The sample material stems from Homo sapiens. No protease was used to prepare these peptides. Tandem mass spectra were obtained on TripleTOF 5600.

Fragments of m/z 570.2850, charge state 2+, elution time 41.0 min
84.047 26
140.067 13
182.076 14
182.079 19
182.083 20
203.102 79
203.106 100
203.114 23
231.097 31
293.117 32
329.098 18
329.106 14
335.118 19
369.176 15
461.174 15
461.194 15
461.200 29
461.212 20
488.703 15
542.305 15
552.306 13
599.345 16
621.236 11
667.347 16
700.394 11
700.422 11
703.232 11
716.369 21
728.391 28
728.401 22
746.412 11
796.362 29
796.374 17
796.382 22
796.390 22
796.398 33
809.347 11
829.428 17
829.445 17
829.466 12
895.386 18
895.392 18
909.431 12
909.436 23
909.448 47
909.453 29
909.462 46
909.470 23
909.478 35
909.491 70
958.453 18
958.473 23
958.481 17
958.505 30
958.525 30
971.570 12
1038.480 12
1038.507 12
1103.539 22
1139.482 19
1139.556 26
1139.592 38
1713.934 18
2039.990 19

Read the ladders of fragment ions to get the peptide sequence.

Precursor m/z 570.2850 at 2+ works out to 1138.555 Da neutral mass.

y ladder (C-terminus first), start = water + proton (19.018):
y1 182.083: +163.065 = Y
y 667.347: +485.264 = an open gap
y 796.382: +129.035 = E
y 909.470: +113.088 = L/I
y 1038.507: +129.037 = E
Delta (MH+ - last y): 101.06 = T

We read the b series from the N-terminus, starting from a proton (1.007):
b2 231.097: +230.090 = possibly E + T, or M + V
b 716.369: +485.272 = an open gap
b 829.445: +113.076 = L/I
b 958.481: +129.036 = E
Last b ion to whole peptide (MH+, less water): 163.07 = Y

Joining the ladders at b 716.369 and y 667.347: 243.15 = possibly R + S

That gives TELE<243.15>LEY; these steps do not settle the rest. Leu and Ile weigh the same, so both are written L.

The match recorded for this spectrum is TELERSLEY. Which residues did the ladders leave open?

The gap of 243.15 is RS, calculated 243.133.
The whole peptide comes to 1138.551 Da, against 1138.555 measured.

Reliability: near certain
Interpreted peaks:
203.10 → a2
293.12 → y2-H2O
231.10 → b2
84.05 → imm E-H2O
1139.56 → parent
909.47 → y7
796.38 → y6
716.37 → b6
182.08 → y1
958.48 → b8
829.45 → b7
667.35 → y5
1038.51 → y8